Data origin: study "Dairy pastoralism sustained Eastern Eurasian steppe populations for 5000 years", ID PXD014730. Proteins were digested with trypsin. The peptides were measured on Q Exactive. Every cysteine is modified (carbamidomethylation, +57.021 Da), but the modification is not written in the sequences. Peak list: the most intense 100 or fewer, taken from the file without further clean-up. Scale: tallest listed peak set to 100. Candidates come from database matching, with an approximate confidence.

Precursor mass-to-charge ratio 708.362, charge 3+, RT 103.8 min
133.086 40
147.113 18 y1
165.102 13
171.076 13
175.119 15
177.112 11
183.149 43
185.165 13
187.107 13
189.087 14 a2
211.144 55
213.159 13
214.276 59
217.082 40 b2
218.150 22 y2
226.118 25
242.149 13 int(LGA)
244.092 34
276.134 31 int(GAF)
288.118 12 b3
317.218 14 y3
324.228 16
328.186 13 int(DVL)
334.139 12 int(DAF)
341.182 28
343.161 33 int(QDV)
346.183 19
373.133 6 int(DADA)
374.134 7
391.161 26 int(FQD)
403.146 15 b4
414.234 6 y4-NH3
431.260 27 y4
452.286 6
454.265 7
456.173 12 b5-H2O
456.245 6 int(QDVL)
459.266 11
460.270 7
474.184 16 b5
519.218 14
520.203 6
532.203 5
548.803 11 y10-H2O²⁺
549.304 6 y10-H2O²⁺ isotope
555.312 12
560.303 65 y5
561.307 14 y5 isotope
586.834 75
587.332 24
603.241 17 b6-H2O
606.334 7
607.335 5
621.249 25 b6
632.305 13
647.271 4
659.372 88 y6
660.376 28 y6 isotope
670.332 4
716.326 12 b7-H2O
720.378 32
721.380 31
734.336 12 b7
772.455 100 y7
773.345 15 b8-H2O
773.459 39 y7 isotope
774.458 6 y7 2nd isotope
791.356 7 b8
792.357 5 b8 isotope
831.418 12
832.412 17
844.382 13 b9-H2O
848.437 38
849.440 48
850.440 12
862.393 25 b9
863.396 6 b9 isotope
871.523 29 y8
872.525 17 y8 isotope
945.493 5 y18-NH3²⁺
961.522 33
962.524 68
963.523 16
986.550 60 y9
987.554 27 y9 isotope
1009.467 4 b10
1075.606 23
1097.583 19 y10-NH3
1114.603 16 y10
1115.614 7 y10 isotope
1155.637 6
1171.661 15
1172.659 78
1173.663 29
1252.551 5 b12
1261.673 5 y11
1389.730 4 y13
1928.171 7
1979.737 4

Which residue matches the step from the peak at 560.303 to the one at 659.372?
The interval measures 99.069 and matches valine (V), residue mass 99.068.

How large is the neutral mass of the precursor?
2122.064 Da, where the mass equals 3 times (m/z − 1.00728).

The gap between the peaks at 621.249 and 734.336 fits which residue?
Difference 113.087, in line with leucine or isoleucine (L/I) (residue mass 113.084).

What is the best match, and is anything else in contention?
1) TDADAFLGAFQDVLVENVAK (confidence 99%)